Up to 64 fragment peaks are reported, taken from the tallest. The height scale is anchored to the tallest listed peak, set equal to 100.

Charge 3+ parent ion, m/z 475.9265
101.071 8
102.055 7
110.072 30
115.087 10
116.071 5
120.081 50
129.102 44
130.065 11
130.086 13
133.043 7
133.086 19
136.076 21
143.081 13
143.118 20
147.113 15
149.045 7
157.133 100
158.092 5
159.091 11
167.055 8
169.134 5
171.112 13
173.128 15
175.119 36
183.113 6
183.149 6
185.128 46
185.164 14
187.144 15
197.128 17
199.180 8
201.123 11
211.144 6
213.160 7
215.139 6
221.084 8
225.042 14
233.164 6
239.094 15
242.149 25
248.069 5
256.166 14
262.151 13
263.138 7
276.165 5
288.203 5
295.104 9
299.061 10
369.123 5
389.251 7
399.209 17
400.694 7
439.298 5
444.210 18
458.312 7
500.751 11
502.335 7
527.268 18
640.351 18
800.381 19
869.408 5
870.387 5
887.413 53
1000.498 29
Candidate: ALAAVLSC(cam)LQHSR 0.99
Mods: carbamidomethylation on C8 | Formula: C60H104N20O18S | Calculated mass: 1424.7558 Da | Mass error: +1.3 ppm | Share of listed intensity explained: 61% | Bond coverage: 10 of 12 | Organism: Homo sapiens | Residues whose order the peaks leave open: A1-L2, A4-V5
Assignments:
101.071 → immonium Q
110.072 → immonium H
115.087 → int. AA-CO
133.043 → immonium C(cam)
143.081 → int. AA
143.118 → int. AV-CO
157.133 → a2
158.092 → y1-NH3
171.112 → int. AV
173.128 → int. LS-CO
175.119 → y1
183.113 → int. LS-H2O
185.128 → b2
185.164 → int. VL-CO
201.123 → int. LS
213.160 → int. VL
242.149 → int. LQ
248.069 → int. SC(cam)
256.166 → b3
262.151 → y2
399.209 → y3
400.694 → y6^2+
444.210 → y7^2+
500.751 → y8^2+
527.268 → y4
640.351 → y5
800.381 → y6
869.408 → y7-H2O
870.387 → y7-NH3
887.413 → y7
1000.498 → y8

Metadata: Derived from Homo sapiens. Experimental condition: material: peripheral blood mononuclear cells; treatment: untreated control; extract: cytoplasmic proteins; method: LC-MS/MS, Q Exactive. Fragmentation mode: HCD.